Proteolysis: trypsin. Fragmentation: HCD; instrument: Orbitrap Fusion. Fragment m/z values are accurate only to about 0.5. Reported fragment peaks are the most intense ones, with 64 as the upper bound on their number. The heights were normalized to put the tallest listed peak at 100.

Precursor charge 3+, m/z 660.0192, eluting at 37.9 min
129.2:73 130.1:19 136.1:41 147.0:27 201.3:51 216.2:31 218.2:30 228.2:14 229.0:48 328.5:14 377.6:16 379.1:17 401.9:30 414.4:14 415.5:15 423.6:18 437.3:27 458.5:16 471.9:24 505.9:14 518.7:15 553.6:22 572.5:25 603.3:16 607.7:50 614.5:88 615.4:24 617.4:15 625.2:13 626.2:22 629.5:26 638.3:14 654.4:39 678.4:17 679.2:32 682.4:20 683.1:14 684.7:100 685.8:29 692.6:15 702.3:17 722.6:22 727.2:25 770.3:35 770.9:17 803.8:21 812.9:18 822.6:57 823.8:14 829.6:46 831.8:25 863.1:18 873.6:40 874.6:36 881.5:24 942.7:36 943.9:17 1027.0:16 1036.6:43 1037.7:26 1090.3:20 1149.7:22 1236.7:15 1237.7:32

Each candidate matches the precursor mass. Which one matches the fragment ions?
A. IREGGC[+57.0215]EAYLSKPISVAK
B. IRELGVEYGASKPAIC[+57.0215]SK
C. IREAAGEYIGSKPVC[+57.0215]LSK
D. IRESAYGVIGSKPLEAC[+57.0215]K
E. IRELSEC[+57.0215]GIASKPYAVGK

Option: A; peptide: IREGGC[+57.0215]EAYLSKPISVAK. The b and y ions that match come to 18 for A, 3 for B, 5 for C, 3 for D and 3 for E.

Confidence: very strong
Fragment ions:
y1	147.0
y2	218.2
y6	614.5
y8	829.6
y8^2	415.5
y9	942.7
y9^2	471.9
y10^2	553.6
b4^2	229.0
b7^2	401.9
b8	873.6
b8^2	437.3
b9	1036.6
b10	1149.7
b11	1236.7
b12^2	683.1
b15^2	831.8
y1-18	129.2
b13-18^2	722.6
b15-18^2	822.6
p-18^3	654.4
imm(Y)	136.1
y6 M+1	615.4
y9 M+1	943.9
b9 M+1	1037.7